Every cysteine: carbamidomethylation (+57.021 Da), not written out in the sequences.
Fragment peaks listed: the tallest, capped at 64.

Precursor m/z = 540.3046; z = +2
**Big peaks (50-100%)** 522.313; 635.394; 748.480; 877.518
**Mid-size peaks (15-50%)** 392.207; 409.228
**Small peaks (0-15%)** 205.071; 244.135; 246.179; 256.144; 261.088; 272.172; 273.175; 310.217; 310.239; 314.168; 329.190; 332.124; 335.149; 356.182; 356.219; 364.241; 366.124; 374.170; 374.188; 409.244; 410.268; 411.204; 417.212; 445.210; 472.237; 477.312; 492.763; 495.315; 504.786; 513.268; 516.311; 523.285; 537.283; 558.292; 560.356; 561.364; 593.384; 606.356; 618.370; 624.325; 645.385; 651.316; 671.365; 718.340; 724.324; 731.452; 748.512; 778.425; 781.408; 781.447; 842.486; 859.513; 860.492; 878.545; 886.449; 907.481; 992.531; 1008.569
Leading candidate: AMELILHPR [99%]
Modified residues: none
Calculated monoisotopic mass: 1078.5957 Da
Mass error: -1.0 ppm
Matched intensity: 69%
Backbone bonds with an ion: 7 of 8
Order not shown by the fragments: P8-R9
Peak assignments:
- y2, 272.172
- y3, 409.228
- y4, 522.313
- y5, 635.394
- y6, 748.480
- y7, 877.518
- y8, 1008.569
- y8++, 504.786
- b3, 332.124
- b4, 445.210
- b5, 558.292
- y3-NH3, 392.207
- y5-NH3, 618.370
- y6-NH3, 731.452
- y7-H2O, 859.513
- y7-NH3, 860.492
- a4, 417.212
- internal ME, 261.088
- internal ELI, 356.219
- internal MEL, 374.170

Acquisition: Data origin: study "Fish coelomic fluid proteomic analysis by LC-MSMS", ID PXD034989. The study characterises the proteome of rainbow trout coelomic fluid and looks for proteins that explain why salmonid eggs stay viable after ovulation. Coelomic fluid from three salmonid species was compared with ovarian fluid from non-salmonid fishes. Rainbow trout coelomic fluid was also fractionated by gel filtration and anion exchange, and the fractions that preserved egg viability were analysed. The protease here was trypsin. MS instrument: timsTOF Pro.